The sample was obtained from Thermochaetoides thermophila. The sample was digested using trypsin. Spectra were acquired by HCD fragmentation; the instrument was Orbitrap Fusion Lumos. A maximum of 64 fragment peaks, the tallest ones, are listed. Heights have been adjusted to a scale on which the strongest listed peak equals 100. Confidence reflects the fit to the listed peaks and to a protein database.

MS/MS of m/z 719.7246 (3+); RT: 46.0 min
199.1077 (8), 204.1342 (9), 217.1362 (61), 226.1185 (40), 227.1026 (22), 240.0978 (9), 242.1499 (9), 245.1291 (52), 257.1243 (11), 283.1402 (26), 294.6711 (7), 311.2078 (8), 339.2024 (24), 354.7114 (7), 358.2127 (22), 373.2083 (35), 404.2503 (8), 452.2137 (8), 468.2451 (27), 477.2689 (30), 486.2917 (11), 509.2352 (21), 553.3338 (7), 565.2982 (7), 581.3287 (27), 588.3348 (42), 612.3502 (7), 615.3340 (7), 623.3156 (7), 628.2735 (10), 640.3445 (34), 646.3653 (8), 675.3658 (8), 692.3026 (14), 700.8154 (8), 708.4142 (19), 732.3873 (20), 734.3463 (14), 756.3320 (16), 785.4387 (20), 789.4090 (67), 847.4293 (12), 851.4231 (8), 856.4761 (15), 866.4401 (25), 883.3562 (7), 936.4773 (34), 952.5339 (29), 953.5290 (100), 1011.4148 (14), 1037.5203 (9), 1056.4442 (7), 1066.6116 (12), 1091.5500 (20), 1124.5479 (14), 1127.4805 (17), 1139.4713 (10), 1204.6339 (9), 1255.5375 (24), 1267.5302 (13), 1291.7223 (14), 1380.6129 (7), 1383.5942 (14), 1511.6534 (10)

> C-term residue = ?
Lysine (K).

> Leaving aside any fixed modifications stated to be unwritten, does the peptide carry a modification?
None to report.

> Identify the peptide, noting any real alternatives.
1. PFIPGQPEPQLPAGIEIPEK | very strong, 99%

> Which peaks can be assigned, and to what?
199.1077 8 unassigned
204.1342 9 unassigned
217.1362 61 a2
226.1185 40 PAG internal
227.1026 22 unassigned
240.0978 9 unassigned
242.1499 9 AGI internal
245.1291 52 b2
257.1243 11 unassigned
283.1402 26 PGQ internal
294.6711 7 unassigned
311.2078 8 unassigned
339.2024 24 PQL internal
354.7114 7 unassigned
358.2127 22 b3
373.2083 35 y3
404.2503 8 unassigned
452.2137 8 QPEP internal
468.2451 27 EPQL internal
477.2689 30 y9 2+
486.2917 11 y4
509.2352 21 PGQPE internal
553.3338 7 unassigned
565.2982 7 PEPQL internal
581.3287 27 PAGIEI internal
588.3348 42 unassigned
612.3502 7 a6
615.3340 7 y5
623.3156 7 b6-NH3
628.2735 10 unassigned
640.3445 34 b6
646.3653 8 y12 2+
675.3658 8 unassigned
692.3026 14 unassigned
700.8154 8 unassigned
708.4142 19 unassigned
732.3873 20 unassigned
734.3463 14 unassigned
756.3320 16 unassigned
785.4387 20 y7
789.4090 67 unassigned
847.4293 12 unassigned
851.4231 8 unassigned
856.4761 15 y8
866.4401 25 b8
883.3562 7 unassigned
936.4773 34 unassigned
952.5339 29 unassigned
953.5290 100 y9
1011.4148 14 unassigned
1037.5203 9 unassigned
1056.4442 7 unassigned
1066.6116 12 y10
1091.5500 20 b10
1124.5479 14 unassigned
1127.4805 17 unassigned
1139.4713 10 unassigned
1204.6339 9 b11
1255.5375 24 unassigned
1267.5302 13 unassigned
1291.7223 14 y12
1380.6129 7 unassigned
1383.5942 14 unassigned
1511.6534 10 unassigned

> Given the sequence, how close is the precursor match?
Theoretical m/z = 719.7245, thus error = +0.1 ppm.

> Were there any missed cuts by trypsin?
Zero missed sites.

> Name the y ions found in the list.
y3, y4, y5, y7, y8, y9, y10 and y12.